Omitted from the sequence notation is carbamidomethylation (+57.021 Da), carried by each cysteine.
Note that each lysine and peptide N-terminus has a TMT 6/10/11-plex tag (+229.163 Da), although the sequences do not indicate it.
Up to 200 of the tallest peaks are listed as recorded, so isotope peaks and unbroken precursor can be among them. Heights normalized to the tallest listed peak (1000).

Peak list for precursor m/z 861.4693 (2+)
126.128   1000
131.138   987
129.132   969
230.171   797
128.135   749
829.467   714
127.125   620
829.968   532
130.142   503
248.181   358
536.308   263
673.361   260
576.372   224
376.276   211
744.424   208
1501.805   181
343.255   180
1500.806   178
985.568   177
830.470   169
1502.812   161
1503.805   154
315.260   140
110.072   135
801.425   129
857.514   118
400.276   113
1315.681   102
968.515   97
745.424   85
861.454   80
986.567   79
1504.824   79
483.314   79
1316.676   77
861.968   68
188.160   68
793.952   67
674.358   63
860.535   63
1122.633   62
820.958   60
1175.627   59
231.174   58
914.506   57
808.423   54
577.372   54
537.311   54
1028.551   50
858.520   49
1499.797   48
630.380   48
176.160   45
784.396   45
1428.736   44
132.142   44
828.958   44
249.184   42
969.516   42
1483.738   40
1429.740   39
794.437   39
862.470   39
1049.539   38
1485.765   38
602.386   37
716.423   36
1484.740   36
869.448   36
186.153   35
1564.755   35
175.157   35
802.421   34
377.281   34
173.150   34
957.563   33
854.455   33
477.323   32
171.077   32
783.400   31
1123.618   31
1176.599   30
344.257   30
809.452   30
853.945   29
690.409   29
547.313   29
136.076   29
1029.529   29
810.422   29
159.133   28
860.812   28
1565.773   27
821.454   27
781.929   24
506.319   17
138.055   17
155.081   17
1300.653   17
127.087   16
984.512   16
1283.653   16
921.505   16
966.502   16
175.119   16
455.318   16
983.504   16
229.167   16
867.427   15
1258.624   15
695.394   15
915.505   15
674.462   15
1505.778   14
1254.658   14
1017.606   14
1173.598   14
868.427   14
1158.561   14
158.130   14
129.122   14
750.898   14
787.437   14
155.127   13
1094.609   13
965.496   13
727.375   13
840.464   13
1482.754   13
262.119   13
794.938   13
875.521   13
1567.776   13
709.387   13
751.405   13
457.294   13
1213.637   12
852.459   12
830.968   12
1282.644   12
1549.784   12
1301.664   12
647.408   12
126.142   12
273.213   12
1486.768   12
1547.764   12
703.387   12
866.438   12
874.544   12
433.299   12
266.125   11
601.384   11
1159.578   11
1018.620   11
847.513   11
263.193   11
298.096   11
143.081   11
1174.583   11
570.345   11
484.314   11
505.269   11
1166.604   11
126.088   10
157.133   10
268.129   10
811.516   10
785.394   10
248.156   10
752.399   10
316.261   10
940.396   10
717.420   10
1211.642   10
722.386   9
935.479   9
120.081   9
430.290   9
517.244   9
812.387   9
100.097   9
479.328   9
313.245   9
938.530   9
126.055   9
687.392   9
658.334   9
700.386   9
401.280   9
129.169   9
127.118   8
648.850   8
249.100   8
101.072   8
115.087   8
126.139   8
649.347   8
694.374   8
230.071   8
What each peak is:
mz,ion
376.276,y1 +K
536.308,y2 +C
673.361,y3 +H
801.425,y4 +Q
914.506,y5 +I
1028.551,y6 +N
1175.627,y7 +F
343.255,b1 +L
400.276,b2 +G
547.313,b3 +M(+15.99)
694.374,b4 +F
808.423,b5 +N
921.505,b6 +I
784.396,y4-NH3
1315.681,y9-CH4SO
483.314,b3-CH4SO
630.380,b4-CH4SO
744.424,b5-CH4SO
857.514,b6-CH4SO
985.568,b7-CH4SO
1122.633,b8-CH4SO
315.260,a1
829.467,precursor-CH4SO 2+
852.459,precursor-H2O 2+
101.072,imm(Q)
110.072,imm(H)
120.081,imm(F)
230.171,tag ion
126.128,reporter ion
127.125,reporter ion
128.135,reporter ion
129.132,reporter ion
130.142,reporter ion
131.138,reporter ion
132.142,reporter ion iso1
231.174,tag ion iso1
316.261,a1 iso1
344.257,b1 iso1
377.281,y1 iso1
401.280,b2 iso1
484.314,b3-CH4SO iso1
537.311,y2 iso1
745.424,b5-CH4SO iso1
785.394,y4-NH3 iso1
829.968,precursor-CH4SO 2+ iso1
830.470,precursor-CH4SO 2+ iso2
830.968,precursor-CH4SO 2+ iso3
858.520,b6-CH4SO iso1
915.505,y5 iso1
986.567,b7-CH4SO iso1
1316.676,y9-CH4SO iso1
Candidate sequences:
* LGM(+15.99)FNIQHCK, probability 0.99
Modified residues: oxidation on M3 | Calculated monoisotopic mass: 1720.9159 Da | Error: +4.8 ppm | Bond coverage: 9 of 9 | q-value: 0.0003 | Taxon: Homo sapiens | Measured neutral mass: 1720.924 Da

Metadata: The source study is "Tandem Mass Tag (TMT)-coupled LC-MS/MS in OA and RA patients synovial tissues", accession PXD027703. This one is from Homo sapiens. Recorded for this sample: run type: fraction series; material: synovial tissue; mixed groups: rheumatoid arthritis pools and osteoarthritis pools; extract: high pH reversed-phase peptide fraction. Enzyme used for proteolysis: trypsin. Instrument = Q Exactive; fragmentation = HCD.